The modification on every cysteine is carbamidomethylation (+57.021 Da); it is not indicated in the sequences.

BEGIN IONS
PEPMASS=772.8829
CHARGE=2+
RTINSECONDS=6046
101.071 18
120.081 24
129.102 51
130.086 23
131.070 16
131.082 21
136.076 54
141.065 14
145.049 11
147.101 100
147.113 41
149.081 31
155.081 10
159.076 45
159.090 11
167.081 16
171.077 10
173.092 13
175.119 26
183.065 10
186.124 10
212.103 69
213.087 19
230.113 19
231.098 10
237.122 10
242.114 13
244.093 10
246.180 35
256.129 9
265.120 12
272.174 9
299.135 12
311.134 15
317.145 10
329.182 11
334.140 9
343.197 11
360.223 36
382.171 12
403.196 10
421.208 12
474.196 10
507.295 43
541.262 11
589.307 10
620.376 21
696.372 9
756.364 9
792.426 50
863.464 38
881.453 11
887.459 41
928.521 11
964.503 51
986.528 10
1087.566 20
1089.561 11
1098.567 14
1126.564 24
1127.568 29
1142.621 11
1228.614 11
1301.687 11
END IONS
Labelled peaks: 120.081: imm(F); 129.102: y1-H2O; 130.086: y1-NH3; 131.082: a2; 136.076: imm(Y); 141.065: b2-H2O; 147.113: y1; 155.081: int(TA-H2O); 159.076: b2; 173.092: int(TA); 212.103: b3-H2O; 230.113: b3; 237.122: int(TY-CO); 244.093: int(AGD); 246.180: y2; 265.120: int(TY); 299.135: b4-H2O; 317.145: b4; 343.197: y3-NH3; 360.223: y3; 507.295: y4; 620.376: y5; 792.426: y7; 863.464: y8; 964.503: y9; 1127.568: y10; 1228.614: y11
Assignment: ASASTYTAGDIFNVK (confident)
Modified residues: none
Chemical formula: C68H105N17O24
Termini: one end was not made by the enzyme
Order not fixed by the main ion series: A1-S2, G9-D10

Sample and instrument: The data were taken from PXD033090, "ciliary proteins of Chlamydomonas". Sample: Chlamydomonas reinhardtii. The protease used was trypsin. Instrument and fragmentation method: Q Exactive HF, HCD.